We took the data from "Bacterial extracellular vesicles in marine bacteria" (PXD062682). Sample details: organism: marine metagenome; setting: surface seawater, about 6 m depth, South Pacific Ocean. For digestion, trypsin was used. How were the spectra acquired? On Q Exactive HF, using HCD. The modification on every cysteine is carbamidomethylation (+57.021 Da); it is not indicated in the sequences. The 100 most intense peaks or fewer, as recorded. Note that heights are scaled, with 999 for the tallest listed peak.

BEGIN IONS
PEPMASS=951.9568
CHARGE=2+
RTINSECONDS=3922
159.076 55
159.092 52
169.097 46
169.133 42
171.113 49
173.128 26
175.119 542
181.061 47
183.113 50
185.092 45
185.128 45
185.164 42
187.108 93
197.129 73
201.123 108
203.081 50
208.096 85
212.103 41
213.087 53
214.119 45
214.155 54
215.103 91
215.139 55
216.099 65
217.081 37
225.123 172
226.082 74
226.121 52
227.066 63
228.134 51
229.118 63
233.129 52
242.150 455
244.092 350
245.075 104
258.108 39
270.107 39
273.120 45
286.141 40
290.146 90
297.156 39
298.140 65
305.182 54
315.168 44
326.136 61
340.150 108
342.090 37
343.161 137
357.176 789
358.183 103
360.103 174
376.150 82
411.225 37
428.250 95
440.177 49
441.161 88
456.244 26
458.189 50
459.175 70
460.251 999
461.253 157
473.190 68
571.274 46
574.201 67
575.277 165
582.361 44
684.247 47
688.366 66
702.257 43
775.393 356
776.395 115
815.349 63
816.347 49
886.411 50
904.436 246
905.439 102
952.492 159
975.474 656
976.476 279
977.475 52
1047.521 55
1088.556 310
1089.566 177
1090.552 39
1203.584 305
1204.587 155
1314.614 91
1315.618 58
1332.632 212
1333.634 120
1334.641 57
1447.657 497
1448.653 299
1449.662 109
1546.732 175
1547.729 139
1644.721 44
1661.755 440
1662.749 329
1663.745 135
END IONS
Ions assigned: y1+ at 175.119 | y2+ at 290.146 | y4+ at 460.251 | y5+ at 575.277 | y6+ at 688.366 | y7+ at 775.393 | y8+ at 904.436 | y9+ at 975.474 | y10+ at 1088.556 | y11+ at 1203.584 | y12+ at 1332.632 | y13+ at 1447.657 | y14+ at 1546.732 | y15+ at 1661.755 | b2+ at 242.150 | b3+ at 357.176 | b4+ at 456.244 | b5+ at 571.274 | b7+ at 815.349 | y2-NH3+ at 273.120 | y12-H2O+ at 1314.614 | y15-NH3+ at 1644.721 | b2-NH3+ at 225.123 | b3-NH3+ at 340.150 | a2+ at 214.155 | a4+ at 428.250 | int. GL at 171.113 | int. SI-CO at 173.128 | int. SI-H2O at 183.113 | int. IA at 185.128 | int. DV-CO at 187.108 | int. SI at 201.123 | int. DV at 215.103 | int. QD-CO at 216.099 | int. ES at 217.081 | int. DE-H2O at 227.066 | int. DI at 229.118 | int. QD at 244.092 | int. DE at 245.075 | int. IDG at 286.141 | int. DED-H2O at 342.090 | int. QDV at 343.161 | int. DED at 360.103 | int. QDVD at 458.189 | int. DVDE at 459.175 | int. DEDI at 473.190 | b3+ iso1 at 358.183 | y4+ iso1 at 461.253 | y7+ iso1 at 776.395 | b7+ iso1 at 816.347 | y8+ iso1 at 905.439 | y9+ iso1 at 976.476 | y9+ iso2 at 977.475 | y10+ iso1 at 1089.566 | y11+ iso1 at 1204.587 | y12-H2O+ iso1 at 1315.618 | y12+ iso1 at 1333.634 | y12+ iso2 at 1334.641 | y13+ iso1 at 1448.653 | y13+ iso2 at 1449.662 | y14+ iso1 at 1547.729 | y15+ iso1 at 1662.749 | y15+ iso2 at 1663.745
Best hit: IQDVDEDIAESIDGLDR, 90%
Modified residues: none
Formula: C78H127N21O34
Theoretical neutral mass: 1901.8854 Da
Intensity explained: 84%
Bond coverage: 14 of 16
Observed mass: 1901.899 Da
Order not shown by the fragments: I1-Q2, G14-L15